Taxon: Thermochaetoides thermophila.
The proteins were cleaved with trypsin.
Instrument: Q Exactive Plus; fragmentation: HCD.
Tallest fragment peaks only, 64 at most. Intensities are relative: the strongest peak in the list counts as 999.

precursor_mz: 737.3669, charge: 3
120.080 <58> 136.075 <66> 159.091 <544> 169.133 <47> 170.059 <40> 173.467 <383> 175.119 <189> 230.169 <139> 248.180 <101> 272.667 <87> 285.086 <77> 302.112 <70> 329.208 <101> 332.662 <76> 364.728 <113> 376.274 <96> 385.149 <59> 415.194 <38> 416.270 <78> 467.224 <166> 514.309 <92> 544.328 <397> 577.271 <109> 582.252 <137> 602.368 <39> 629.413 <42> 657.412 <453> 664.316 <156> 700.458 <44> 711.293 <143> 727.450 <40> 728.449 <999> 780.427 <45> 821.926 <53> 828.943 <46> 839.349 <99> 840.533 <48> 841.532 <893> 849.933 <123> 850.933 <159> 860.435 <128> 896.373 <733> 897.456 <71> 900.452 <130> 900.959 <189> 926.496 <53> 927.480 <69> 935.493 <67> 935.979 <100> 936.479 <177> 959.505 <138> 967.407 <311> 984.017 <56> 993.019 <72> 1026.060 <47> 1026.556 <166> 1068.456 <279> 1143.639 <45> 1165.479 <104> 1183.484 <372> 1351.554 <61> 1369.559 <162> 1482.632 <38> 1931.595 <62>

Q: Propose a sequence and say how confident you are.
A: (tmt)-SVQLALWDTAGQEDYER, probability 99%

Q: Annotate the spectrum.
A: b5 = 728.449, b6 = 841.532, y7 = 896.373, W immonium = 159.091, b4 = 657.412, b3 = 544.328, y10 = 1183.484, y8 = 967.407, y9 = 1068.456, y1 = 175.119, y3 = 467.224, y11 = 1369.559, y5 = 711.293, intact tag = 230.169, y4 = 582.252, y10-H2O = 1165.479, y6 = 839.349, b2 = 416.270, internal-WD = 302.112, Y immonium = 136.075, y11-H2O = 1351.554, a5 = 700.458, a4 = 629.413, internal-LWD = 415.194

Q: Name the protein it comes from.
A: Putative GTP binding protein (CTHT_0031270, G0S4J9, Chaetomium thermophilum), residues 59 to 75.

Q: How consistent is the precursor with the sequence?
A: The deviation from the calculated m/z of 737.3691 is -3.0 ppm.